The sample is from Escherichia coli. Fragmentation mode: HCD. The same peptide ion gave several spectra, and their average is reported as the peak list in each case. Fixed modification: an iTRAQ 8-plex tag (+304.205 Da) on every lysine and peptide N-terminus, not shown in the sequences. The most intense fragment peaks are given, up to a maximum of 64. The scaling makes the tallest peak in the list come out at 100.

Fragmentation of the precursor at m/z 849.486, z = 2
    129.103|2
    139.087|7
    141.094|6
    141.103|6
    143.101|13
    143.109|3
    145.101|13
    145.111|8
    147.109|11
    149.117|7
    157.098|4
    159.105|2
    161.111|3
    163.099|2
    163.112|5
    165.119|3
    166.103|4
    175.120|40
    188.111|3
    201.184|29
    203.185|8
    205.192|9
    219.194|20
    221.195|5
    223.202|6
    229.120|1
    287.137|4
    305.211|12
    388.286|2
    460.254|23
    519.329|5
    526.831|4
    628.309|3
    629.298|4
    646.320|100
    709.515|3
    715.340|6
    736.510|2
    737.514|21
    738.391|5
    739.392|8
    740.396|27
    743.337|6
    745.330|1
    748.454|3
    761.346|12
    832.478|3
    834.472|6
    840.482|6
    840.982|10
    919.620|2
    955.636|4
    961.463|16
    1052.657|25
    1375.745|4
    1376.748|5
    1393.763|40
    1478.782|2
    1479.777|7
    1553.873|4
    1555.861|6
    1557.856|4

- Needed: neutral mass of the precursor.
  In daltons, 1696.957, from (m/z − 1.00728) × 2.

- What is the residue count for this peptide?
  Residues: 10.

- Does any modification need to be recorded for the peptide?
  Yes, list deamidation on N4.

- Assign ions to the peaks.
  175.120 [y1 +R], 460.254 [y4 +GVE], 646.320 [y6 +GE], 761.346 [y7 +N[+0.9840]], 961.463 [y9 +IS], 737.514 [b1 +K], 1052.657 [b4 +ISN[+0.9840]], 287.137 [y2-NH3], 628.309 [y6-H2O], 629.298 [y6-NH3], 743.337 [y7-H2O], 919.620 [b3-H2O], 709.515 [a1], 840.482 [precursor-H2O++], 840.982 [precursor-NH3++], 129.103 [internal GV-CO], 157.098 [internal GV], 229.120 [internal VE], 305.211 [whole tag]

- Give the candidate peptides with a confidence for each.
  KISN[+0.9840]GEGVER (secure)

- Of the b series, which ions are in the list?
  b1 and b4.

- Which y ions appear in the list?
  y1, y4, y6, y7 and y9.

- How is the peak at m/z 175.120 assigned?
  The peak at m/z 175.120 belongs to y1, i.e. the last residue (R), charge 1+.

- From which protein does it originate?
  Large ribosomal subunit protein bL19 (rplS, P0A7K6), residues 63 to 72.